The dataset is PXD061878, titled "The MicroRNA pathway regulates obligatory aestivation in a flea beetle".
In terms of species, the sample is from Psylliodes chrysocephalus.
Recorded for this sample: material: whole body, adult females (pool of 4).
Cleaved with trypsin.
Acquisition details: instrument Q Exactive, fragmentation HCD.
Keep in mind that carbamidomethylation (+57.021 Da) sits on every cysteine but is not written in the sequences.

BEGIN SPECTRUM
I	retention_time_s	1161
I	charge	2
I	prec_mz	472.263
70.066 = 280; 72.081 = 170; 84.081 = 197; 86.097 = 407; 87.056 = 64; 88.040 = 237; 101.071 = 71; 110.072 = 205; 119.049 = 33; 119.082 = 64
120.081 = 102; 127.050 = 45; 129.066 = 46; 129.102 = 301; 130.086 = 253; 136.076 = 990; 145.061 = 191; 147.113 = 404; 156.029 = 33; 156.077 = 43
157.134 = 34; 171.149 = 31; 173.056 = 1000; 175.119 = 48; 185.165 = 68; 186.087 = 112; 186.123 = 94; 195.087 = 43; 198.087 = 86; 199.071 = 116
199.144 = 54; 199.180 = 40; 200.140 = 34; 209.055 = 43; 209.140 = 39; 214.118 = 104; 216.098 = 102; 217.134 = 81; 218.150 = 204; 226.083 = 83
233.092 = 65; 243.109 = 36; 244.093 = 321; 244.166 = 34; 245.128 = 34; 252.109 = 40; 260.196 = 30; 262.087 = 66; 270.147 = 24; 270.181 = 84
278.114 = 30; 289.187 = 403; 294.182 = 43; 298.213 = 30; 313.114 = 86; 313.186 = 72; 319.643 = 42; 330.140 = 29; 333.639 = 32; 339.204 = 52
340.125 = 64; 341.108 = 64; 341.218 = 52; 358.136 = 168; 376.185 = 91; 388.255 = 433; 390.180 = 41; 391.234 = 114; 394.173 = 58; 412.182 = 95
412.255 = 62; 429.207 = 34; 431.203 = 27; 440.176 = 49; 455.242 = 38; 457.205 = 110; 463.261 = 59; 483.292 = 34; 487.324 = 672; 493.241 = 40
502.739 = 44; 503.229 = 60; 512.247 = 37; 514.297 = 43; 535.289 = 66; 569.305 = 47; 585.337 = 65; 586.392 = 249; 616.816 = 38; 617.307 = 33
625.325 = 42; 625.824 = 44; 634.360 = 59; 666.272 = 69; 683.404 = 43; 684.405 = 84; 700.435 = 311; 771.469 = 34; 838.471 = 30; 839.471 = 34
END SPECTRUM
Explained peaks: immonium V = 72.08, immonium K-NH3 = 84.08, immonium N = 87.06, a1 = 88.04, int. GA-CO = 101.07, int. GA = 129.07, y1-H2O = 129.10, y1-NH3 = 130.09, a2 = 145.06, y1 = 147.11, int. VV-CO = 171.15, b2 = 173.06, int. AN = 186.09, int. NV-CO = 186.12, int. VV = 199.14, y2-H2O = 200.14, int. NV = 214.12, a3 = 216.10, y2 = 218.15, b3-H2O = 226.08, int. GAN = 243.11, b3 = 244.09, y5++ = 244.17, int. VVA = 270.18, y3 = 289.19, int. VVV = 298.21, int. NVV = 313.19, a4 = 330.14, b4-H2O = 340.13, b4-NH3 = 341.11, int. VVAA = 341.22, b4 = 358.14, y4 = 388.26, int. NVVV = 412.26, a5 = 429.21, b5-NH3 = 440.18, b5 = 457.21, parent-H2O++ = 463.26, y5 = 487.32, y6 = 586.39, y7-NH3 = 683.40, y7 = 700.44, y8 = 771.47
Rank 1: DGANVVVAAK (confidence 99%)
PTMs: none | Chemical formula: C40H70N12O14 | Calculated monoisotopic mass: 942.5134 Da | Matched intensity: 60% | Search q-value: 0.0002 | Protein's organism: Psylliodes chrysocephalus
Probably mixed in: YNNHHIVGSPFK (3+, m/z 471.57): b2 = 278.11, y2 = 294.18, y3 = 391.23, y5 = 535.29, y6 = 634.36, b5 = 666.27